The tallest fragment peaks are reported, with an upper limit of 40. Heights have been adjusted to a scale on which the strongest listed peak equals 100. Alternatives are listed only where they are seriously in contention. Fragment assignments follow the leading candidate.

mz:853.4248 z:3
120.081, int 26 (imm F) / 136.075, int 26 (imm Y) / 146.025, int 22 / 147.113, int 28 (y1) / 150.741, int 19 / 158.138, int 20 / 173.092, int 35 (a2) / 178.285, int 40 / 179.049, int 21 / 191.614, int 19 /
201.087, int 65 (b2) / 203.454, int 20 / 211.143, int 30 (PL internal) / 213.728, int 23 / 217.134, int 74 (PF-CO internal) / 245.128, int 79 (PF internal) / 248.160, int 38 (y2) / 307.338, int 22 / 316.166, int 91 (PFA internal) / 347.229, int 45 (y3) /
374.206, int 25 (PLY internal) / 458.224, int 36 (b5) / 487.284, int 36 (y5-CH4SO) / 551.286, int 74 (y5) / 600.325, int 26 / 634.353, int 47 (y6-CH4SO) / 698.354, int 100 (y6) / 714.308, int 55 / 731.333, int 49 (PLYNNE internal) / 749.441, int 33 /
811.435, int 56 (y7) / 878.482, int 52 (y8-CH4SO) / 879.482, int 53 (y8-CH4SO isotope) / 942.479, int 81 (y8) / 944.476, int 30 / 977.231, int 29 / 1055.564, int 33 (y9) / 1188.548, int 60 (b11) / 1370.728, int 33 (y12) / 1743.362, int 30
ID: AELGSPLYNNEPFAIMLFGM(+15.99)VTK
Confidence: 0.99
Could also be: nothing close
Mods: oxidation on M20
Monoisotopic mass: 2557.2597 Da
Precursor error: -2.8 ppm
Intensity explained: 76%
Backbone bonds with an ion: 11 of 22
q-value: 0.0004
Organism: Homo sapiens
Measured neutral mass: 2557.253 Da
Order not shown by the fragments: A1-E2, L3-S5, P6-E11, P12-A14, G19-M20

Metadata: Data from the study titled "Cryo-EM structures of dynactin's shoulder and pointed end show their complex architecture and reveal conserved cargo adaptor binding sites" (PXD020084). The sample was taken from Homo sapiens. Sample conditions: run type: fraction series; material: purified dynactin complex from brain; treatment: BS3 crosslinking; dose: 1.5 mM BS3; time: 2 hours crosslinking at 4 °C; extract: peptide size exclusion crosslink enrichment; fraction: SEC fraction 10. Cleaved with trypsin. Mass spectrometer: Orbitrap Fusion Lumos.